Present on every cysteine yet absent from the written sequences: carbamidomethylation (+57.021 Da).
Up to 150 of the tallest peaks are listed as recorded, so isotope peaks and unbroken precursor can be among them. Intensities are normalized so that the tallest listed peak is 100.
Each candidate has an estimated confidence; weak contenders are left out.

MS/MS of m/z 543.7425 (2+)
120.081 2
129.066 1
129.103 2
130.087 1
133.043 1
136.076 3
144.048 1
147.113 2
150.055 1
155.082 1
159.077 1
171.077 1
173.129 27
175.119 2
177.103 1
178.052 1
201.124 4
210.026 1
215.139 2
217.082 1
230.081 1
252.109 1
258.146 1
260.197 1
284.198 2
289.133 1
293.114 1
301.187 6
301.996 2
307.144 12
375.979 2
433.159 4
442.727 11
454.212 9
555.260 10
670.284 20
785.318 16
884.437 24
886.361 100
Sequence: SITDDTFCK
Reliability: almost certain
Chemical formula: C45H71N11O18S | Mass error: +0.5 ppm | Explained intensity: 77% | Cleavages seen: 7 of 8 | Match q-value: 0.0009 | Observed mass: 1085.470 Da | Residues the ladder does not order: S1-I2
Fragment ions: y1 = 147.11, y2 = 307.14, y3 = 454.21, y4 = 555.26, y5 = 670.28, y6 = 785.32, y7 = 886.36, b2 = 201.12, y1-H2O = 129.10, y1-NH3 = 130.09, y2-H2O = 289.13, a2 = 173.13, int IT = 215.14, int TD = 217.08, int TDDT = 433.16, imm(F) = 120.08, imm(C(cam)) = 133.04

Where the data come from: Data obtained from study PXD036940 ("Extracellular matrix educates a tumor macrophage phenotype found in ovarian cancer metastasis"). Material from Homo sapiens was analysed. Conditions of this sample: clinical group: ovarian cancer metastasis; extract: ECM enrichment, urea solubilization, trypsin digest. Digestion: trypsin. What were the spectra measured on? Q Exactive.